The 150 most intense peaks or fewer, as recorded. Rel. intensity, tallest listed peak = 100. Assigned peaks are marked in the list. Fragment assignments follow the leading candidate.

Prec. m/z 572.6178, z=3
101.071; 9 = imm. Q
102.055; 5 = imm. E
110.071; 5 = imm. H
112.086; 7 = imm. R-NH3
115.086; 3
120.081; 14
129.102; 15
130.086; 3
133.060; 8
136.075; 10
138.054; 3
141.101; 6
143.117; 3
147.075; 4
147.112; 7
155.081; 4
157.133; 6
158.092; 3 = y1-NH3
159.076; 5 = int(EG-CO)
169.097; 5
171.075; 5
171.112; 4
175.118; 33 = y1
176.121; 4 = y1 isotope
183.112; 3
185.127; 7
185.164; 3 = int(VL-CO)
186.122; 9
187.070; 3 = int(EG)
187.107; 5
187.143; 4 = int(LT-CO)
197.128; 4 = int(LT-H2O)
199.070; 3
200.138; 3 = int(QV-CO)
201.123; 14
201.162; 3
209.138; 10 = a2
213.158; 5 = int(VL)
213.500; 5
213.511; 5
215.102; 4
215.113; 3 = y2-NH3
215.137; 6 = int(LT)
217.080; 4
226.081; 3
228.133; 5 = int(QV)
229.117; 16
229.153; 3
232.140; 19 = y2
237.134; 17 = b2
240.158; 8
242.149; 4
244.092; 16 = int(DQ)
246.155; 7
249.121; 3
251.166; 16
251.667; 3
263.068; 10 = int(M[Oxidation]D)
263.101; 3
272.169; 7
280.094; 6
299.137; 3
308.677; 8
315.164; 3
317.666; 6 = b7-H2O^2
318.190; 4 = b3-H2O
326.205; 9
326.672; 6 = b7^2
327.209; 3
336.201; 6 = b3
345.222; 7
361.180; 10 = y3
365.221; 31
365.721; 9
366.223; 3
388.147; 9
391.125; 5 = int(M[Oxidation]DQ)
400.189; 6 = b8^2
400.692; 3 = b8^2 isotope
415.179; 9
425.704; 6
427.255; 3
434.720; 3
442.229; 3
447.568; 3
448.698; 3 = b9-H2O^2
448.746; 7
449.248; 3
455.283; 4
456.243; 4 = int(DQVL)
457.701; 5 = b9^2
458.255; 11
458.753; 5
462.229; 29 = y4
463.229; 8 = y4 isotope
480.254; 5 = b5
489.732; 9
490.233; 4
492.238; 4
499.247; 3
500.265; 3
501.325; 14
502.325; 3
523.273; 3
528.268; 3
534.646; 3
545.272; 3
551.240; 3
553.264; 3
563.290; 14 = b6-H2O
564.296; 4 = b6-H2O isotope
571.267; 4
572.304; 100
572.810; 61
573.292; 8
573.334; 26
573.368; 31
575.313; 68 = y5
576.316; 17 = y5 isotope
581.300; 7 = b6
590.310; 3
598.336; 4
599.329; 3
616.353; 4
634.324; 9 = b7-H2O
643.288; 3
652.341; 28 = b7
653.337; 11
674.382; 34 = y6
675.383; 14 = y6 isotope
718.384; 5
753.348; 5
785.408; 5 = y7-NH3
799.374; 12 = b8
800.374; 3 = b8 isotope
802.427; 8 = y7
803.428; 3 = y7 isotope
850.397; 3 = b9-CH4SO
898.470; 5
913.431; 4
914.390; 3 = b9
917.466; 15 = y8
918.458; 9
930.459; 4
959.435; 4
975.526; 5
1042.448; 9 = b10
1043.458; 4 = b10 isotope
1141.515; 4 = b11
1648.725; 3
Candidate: HVVGSTAM[Oxidation]DQVLTEGR (confidence 99%)
Modifications: oxidation on M8; Calculated mass: 1714.8308 Da; Precursor mass error: +0.4 ppm; Intensity explained: 42%; Cleavages seen: 13 of 15; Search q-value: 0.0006; Stretches of unproven order: H1-V2, G4-S5

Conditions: Digestion was done with trypsin. The measurements were made on Q Exactive HF.